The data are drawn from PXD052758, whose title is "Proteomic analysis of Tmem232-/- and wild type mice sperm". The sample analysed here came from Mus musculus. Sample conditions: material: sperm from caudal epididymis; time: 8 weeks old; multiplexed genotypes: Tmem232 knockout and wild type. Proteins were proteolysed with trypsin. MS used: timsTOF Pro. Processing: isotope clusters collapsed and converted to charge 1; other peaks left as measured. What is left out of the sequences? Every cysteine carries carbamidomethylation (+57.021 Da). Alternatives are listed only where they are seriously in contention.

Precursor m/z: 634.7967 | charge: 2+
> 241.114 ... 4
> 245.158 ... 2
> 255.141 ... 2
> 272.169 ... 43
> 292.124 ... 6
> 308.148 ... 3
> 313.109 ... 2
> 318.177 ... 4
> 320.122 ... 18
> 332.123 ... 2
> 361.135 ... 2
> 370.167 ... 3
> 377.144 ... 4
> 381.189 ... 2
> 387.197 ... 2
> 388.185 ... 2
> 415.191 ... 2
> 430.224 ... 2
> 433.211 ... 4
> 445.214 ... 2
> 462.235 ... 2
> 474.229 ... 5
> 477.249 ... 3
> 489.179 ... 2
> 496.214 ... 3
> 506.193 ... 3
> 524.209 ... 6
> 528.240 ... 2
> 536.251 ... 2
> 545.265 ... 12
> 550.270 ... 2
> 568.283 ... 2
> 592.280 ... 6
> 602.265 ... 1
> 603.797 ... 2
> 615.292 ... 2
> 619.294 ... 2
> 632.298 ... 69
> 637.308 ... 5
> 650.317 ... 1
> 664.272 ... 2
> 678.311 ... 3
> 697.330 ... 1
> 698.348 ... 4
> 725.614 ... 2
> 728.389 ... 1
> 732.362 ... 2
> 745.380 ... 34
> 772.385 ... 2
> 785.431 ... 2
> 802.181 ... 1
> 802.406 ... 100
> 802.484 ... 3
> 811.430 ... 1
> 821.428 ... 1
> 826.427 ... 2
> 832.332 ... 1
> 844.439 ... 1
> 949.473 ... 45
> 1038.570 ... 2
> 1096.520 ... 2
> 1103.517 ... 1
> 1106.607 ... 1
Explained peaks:
272.169 → y2 +PR
387.197 → y3 +D
474.229 → y4 +S
545.265 → y5 +A
632.298 → y6 +S
745.380 → y7 +L
802.406 → y8 +G
949.473 → y9 +F
320.122 → b3 +DGF
524.209 → b5 +FG
637.308 → b6 +L
255.141 → y2-NH3
370.167 → y3-NH3
528.240 → y5-NH3
568.283 → y11-H2O(2+)
619.294 → b6-H2O
292.124 → a3
496.214 → a5
361.135 → SASD internal
Rank 1: DGFFGLSASDPR (prob. 99%)
Chemical formula: C56H81N15O19 | Theoretical neutral mass: 1267.5833 Da | Share of listed intensity explained: 78% | Bond coverage: 8 of 11 | Source protein: Laminin subunit beta-2 (Lamb2, Q61292) | Species: Mus musculus | Precursor neutral mass: 1267.579 Da | Order not shown by the fragments: D1-F3, P11-R12